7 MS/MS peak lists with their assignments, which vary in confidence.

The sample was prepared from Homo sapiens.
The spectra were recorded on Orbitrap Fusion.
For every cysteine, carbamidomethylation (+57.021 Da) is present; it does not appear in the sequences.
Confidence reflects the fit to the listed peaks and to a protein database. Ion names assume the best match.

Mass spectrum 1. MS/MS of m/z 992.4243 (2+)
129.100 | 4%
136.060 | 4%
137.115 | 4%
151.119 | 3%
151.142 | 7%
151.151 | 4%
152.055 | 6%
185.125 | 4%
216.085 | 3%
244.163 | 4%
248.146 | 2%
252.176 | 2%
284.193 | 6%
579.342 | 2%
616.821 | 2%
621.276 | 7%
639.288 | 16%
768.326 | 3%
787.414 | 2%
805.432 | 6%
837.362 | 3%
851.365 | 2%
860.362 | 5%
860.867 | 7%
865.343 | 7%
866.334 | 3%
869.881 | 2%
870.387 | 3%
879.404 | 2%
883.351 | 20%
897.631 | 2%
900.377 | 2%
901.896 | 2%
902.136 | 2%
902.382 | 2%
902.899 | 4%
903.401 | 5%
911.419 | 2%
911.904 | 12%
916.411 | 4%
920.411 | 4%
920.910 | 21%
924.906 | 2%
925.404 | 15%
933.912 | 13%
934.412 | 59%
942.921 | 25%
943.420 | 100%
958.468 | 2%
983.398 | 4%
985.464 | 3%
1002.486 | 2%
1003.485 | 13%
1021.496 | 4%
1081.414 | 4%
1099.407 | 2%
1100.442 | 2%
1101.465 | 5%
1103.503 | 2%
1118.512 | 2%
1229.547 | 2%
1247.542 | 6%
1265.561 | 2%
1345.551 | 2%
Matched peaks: 185.125 (y1) | 284.193 (y2) | 579.342 (y4) | 805.432 (y6) | 1101.465 (y8) | 1345.551 (y10) | 639.288 (b5) | 768.326 (b6) | 883.351 (b7) | 787.414 (y6-H2O) | 1003.485 (y8-H3PO4) | 1118.512 (y9-H3PO4) | 1247.542 (y10-H3PO4) | 621.276 (b5-H2O) | 865.343 (b7-H2O) | 866.334 (b7-NH3) | 1081.414 (b9-H3PO4) | 851.365 (b14-H3PO4 2+) | 943.420 (precursor-H3PO4 2+) | 983.398 (precursor-H2O 2+)
Peptide: ER(+10)EVDEDS(ph)EPER(+10)EVR(+10)
Reliability: near certain, 99%

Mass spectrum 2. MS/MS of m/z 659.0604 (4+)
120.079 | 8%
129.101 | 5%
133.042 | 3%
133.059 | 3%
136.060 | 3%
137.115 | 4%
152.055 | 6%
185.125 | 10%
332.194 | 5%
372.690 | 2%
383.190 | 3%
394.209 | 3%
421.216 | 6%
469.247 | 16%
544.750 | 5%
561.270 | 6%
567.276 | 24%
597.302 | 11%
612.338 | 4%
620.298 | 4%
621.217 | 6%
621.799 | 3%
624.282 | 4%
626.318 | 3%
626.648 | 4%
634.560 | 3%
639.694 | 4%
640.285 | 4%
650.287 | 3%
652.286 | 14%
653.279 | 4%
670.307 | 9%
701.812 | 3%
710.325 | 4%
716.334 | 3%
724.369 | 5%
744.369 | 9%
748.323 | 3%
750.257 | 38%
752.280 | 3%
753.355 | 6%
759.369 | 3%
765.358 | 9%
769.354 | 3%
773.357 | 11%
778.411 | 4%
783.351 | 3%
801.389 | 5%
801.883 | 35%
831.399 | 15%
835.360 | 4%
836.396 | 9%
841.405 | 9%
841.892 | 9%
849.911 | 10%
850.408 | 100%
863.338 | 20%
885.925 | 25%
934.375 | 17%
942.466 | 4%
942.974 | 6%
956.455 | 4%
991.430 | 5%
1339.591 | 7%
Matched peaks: 185.125 (y1) | 332.194 (y2) | 469.247 (y3) | 597.302 (y4) | 744.369 (y5) | 372.690 (y5 2+) | 831.399 (y6) | 991.430 (y7) | 544.750 (y8 2+) | 1339.591 (y11) | 670.307 (y11 2+) | 753.355 (y12 2+) | 801.883 (y13 2+) | 850.408 (y14 2+) | 567.276 (y14 3+) | 885.925 (y15 2+) | 942.466 (y16 2+) | 621.217 (b5) | 750.257 (b6) | 863.338 (b7) | 934.375 (b8) | 773.357 (b14 2+) | 841.405 (y14-H2O 2+) | 841.892 (y14-NH3 2+) | 652.286 (b6-H3PO4) | 765.358 (b7-H3PO4) | 383.190 (b7-H3PO4 2+) | 836.396 (b8-H3PO4) | 724.369 (b14-H3PO4 2+) | 634.560 (precursor-H3PO4 4+) | 612.338 (internal-PPR(+10)PPG) | 120.079 (imm(F)) | 133.042 (imm(C(cam))) | 653.279 (b6-H3PO4 M+1) | 942.974 (y16 2+ M+1)
Peptide: AR(+10)S(ph)SEELAPPR(+10)PPGPCSFQHFR(+10)
Reliability: toss-up, 50%
Close rivals: AR(+10)SS(ph)EELAPPR(+10)PPGPCSFQHFR(+10) - toss-up, 45%
The doubt is over which residue is modified.

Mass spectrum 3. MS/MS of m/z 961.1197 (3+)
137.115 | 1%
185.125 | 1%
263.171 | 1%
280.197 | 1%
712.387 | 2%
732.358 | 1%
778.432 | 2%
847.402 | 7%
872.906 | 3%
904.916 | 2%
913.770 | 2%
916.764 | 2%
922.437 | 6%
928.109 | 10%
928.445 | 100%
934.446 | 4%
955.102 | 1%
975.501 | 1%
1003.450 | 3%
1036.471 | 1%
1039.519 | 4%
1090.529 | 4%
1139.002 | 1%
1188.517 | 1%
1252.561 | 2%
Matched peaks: nothing assigned
Peptide: none found

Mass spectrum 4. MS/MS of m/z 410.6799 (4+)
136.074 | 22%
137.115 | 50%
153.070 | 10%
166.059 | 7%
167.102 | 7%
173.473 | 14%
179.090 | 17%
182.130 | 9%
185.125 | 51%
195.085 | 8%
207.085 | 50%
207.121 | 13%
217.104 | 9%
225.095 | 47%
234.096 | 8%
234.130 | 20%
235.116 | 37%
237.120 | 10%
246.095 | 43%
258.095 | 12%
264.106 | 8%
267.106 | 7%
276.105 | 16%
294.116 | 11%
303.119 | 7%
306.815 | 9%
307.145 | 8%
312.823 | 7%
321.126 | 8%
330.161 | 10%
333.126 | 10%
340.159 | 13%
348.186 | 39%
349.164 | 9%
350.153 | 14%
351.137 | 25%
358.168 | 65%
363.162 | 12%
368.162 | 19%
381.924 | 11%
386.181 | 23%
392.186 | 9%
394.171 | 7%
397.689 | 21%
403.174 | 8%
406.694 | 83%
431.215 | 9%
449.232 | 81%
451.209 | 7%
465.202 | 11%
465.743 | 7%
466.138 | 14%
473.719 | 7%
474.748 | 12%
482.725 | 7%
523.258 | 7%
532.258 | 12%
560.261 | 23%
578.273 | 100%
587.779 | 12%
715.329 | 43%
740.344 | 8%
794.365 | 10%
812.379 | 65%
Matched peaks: 185.125 (y1) | 348.186 (y2) | 449.232 (y3) | 578.273 (y4) | 715.329 (y5) | 358.168 (y5 2+) | 812.379 (y6) | 406.694 (y6 2+) | 474.748 (y7 2+) | 532.258 (y8 2+) | 225.095 (b2) | 431.215 (y3-H2O) | 560.261 (y4-H2O) | 349.164 (y5-H2O 2+) | 794.365 (y6-H2O) | 397.689 (y6-H2O 2+) | 465.743 (y7-H2O 2+) | 523.258 (y8-H2O 2+) | 587.779 (y9-NH3 2+) | 207.085 (b2-H2O) | 294.116 (b3-H3PO4) | 351.137 (b4-H3PO4) | 482.725 (b9-H3PO4 2+) | 386.181 (precursor-H3PO4 4+) | 207.121 (internal-PH-CO) | 235.116 (internal-PH) | 267.106 (internal-HE) | 465.202 (internal-PHET) | 136.074 (imm(Y))
Peptide: HSS(ph)GQDK(+8)PHETYR(+10)
Reliability: likely, 80%
Close rivals: HS(ph)SGQDK(+8)PHETYR(+10) - long shot, 15%
The doubt is over which residue is modified.

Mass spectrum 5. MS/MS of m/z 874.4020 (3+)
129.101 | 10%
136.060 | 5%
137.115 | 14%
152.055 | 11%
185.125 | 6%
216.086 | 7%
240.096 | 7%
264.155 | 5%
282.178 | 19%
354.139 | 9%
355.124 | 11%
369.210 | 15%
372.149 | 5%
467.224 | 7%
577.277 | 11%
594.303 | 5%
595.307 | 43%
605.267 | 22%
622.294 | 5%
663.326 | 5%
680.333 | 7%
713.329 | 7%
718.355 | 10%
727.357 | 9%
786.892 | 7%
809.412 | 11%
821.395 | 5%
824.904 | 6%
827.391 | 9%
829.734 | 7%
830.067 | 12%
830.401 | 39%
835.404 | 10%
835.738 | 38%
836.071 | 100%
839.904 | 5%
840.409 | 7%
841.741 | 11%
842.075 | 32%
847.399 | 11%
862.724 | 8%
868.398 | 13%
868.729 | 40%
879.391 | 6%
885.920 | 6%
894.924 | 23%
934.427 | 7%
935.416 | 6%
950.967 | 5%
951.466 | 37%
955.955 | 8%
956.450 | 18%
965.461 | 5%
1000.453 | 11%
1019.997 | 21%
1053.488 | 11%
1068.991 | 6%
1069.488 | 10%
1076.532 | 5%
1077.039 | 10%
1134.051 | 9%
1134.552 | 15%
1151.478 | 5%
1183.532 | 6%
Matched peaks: 185.125 (y1) | 282.178 (y2) | 369.210 (y3) | 595.307 (y5) | 1151.478 (y9) | 879.391 (y14 2+) | 1000.453 (y16 2+) | 1068.991 (y17 2+) | 372.149 (b3) | 622.294 (b5) | 951.466 (b8) | 827.391 (y7-H3PO4) | 956.450 (y8-H3PO4) | 1053.488 (y9-H3PO4) | 786.892 (y13-H3PO4 2+) | 830.401 (y14-H3PO4 2+) | 894.924 (y15-H3PO4 2+) | 935.416 (y15-NH3 2+) | 1019.997 (y17-H3PO4 2+) | 1076.532 (y18-H3PO4 2+) | 1134.051 (y19-H3PO4 2+) | 240.096 (b2-NH3) | 354.139 (b3-H2O) | 355.124 (b3-NH3) | 467.224 (b4-H2O) | 605.267 (b5-NH3) | 718.355 (b6-NH3) | 847.399 (b7-NH3) | 934.427 (b8-NH3) | 663.326 (b11-NH3 2+) | 727.357 (b12-NH3 2+) | 839.904 (b14-H2O 2+) | 840.409 (b14-NH3 2+) | 594.303 (a5) | 841.741 (precursor-H3PO4 3+) | 868.398 (precursor-H2O 3+) | 868.729 (precursor-NH3 3+) | 842.075 (precursor-H3PO4 3+ M+1) | 1069.488 (y17 2+ M+1) | 1077.039 (y18-H3PO4 2+ M+1) | 1134.552 (y19-H3PO4 2+ M+1)
Peptide: QQDLHLESPQR(+10)QPEYS(ph)PESPR(+10)
Reliability: near certain, 99%

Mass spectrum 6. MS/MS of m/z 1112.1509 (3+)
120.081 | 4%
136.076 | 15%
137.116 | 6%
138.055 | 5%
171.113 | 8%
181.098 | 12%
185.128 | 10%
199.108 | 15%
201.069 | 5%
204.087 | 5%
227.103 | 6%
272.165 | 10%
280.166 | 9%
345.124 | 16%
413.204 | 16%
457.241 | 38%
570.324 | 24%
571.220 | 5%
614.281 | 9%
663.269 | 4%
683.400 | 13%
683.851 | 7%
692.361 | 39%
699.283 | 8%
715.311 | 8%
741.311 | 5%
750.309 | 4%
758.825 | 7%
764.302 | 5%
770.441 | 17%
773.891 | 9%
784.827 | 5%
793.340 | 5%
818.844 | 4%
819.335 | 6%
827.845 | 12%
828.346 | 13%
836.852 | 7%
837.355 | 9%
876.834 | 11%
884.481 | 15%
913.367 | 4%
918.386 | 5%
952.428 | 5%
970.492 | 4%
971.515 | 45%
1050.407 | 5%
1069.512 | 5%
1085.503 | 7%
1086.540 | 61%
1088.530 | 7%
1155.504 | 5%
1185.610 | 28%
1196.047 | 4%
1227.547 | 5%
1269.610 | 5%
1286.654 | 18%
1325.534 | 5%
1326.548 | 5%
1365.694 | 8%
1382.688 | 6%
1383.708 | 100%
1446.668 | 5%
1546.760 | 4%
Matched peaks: 185.128 (y1) | 272.165 (y2) | 457.241 (y4) | 570.324 (y5) | 683.400 (y6) | 770.441 (y7) | 884.481 (y8) | 971.515 (y9) | 1086.540 (y10) | 1185.610 (y11) | 1286.654 (y12) | 1383.708 (y13) | 692.361 (y13 2+) | 1546.760 (y14) | 773.891 (y14 2+) | 1069.512 (y20 2+) | 1269.610 (y23 2+) | 1446.668 (y26 2+) | 1050.407 (b9) | 1325.534 (b11) | 663.269 (b11 2+) | 764.302 (b13 2+) | 1326.548 (b24 2+) | 1365.694 (y13-H2O) | 683.851 (y13-NH3 2+) | 345.124 (b4-H3PO4) | 571.220 (b6-H3PO4) | 699.283 (b7-H3PO4) | 952.428 (b9-H3PO4) | 1227.547 (b11-H3PO4) | 614.281 (b11-H3PO4 2+) | 715.311 (b13-H3PO4 2+) | 758.825 (b14-H3PO4 2+) | 171.113 (internal-LG) | 181.098 (internal-PT-H2O) | 199.108 (internal-PT) | 227.103 (internal-PE) | 413.204 (internal-PTVD) | 120.081 (imm(F)) | 136.076 (imm(Y))
Peptide: SGMS(ph)PEQSR(+10)FQSDSSSYPTVDSNSLLGQSR(+10)
Reliability: very likely, 90%
Close rivals: S(ph)GMSPEQSR(+10)FQSDSSSYPTVDSNSLLGQSR(+10) - long shot, 5%
The doubt is over which residue is modified.

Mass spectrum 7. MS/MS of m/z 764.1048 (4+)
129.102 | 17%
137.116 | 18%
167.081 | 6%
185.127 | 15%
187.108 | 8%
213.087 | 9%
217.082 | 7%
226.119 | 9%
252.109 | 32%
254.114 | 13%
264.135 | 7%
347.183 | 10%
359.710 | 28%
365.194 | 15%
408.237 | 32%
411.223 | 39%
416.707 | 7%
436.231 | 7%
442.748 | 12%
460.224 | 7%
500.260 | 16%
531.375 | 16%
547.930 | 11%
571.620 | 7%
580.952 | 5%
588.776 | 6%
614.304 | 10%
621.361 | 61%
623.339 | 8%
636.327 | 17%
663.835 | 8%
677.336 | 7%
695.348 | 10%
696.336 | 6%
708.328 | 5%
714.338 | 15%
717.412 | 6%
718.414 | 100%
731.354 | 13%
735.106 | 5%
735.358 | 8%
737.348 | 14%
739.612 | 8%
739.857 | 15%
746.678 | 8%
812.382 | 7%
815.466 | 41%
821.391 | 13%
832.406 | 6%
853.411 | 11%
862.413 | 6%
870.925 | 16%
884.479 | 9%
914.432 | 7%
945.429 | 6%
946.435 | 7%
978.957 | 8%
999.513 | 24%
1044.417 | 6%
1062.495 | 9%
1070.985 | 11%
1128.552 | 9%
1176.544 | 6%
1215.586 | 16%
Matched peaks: 185.127 (y1) | 411.223 (y3) | 621.361 (y5) | 718.414 (y6) | 359.710 (y6 2+) | 815.466 (y7) | 408.237 (y7 2+) | 252.109 (b2) | 365.194 (b3) | 436.231 (b4) | 695.348 (b7) | 832.406 (b8) | 416.707 (b8 2+) | 460.224 (b9 2+) | 1176.544 (b12) | 588.776 (b12 2+) | 714.338 (b14 2+) | 821.391 (b16 2+) | 547.930 (b16 3+) | 870.925 (b17 2+) | 580.952 (b17 3+) | 914.432 (b18 2+) | 978.957 (b19 2+) | 884.479 (y8-H3PO4) | 442.748 (y8-H3PO4 2+) | 999.513 (y9-H3PO4) | 500.260 (y9-H3PO4 2+) | 1128.552 (y10-H3PO4) | 1215.586 (y11-H3PO4) | 347.183 (b3-H2O) | 677.336 (b7-H2O) | 812.382 (b16-H2O 2+) | 862.413 (b17-NH3 2+) | 1070.985 (b21-H3PO4 2+) | 739.612 (precursor-H3PO4 4+) | 187.108 (internal-VS) | 217.082 (internal-SE) | 739.857 (precursor-H3PO4 4+ M+1)
Peptide: HNIAGTTHSGAEK(+8)DVDVSEDS(ph)PPPLPER(+10)
Reliability: near certain, 99%